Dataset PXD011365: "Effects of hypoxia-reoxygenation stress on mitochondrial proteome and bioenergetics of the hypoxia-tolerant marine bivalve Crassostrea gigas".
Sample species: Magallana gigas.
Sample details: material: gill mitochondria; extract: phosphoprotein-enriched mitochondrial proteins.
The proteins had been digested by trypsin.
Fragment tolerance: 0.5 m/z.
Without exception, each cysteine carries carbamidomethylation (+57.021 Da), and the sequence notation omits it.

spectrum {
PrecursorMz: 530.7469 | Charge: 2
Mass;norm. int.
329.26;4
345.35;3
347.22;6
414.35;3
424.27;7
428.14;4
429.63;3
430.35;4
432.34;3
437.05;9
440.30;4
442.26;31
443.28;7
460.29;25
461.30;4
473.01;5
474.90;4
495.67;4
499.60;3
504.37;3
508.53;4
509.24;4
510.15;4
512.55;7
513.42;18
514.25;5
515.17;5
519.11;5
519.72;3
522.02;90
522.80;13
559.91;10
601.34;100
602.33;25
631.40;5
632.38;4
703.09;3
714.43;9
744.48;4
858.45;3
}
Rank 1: DSGSIPDNQK (firm, 99%)
Mods: none
Formula: C42H69N13O19
Share of listed intensity explained: 67%
Cleavages seen: 4 of 9
Observed mass: 1059.479 Da
Peak annotations: 601.34 -> y5+, 522.02 -> prec-H2O++, 442.26 -> b5-H2O+, 460.29 -> b5+, 602.33 -> y5+ isotope, 714.43 -> y6+, 443.28 -> b5-H2O+ isotope, 347.22 -> b4+, 461.30 -> b5+ isotope, 329.26 -> b4-H2O+, 858.45 -> y8+, 504.37 -> y4+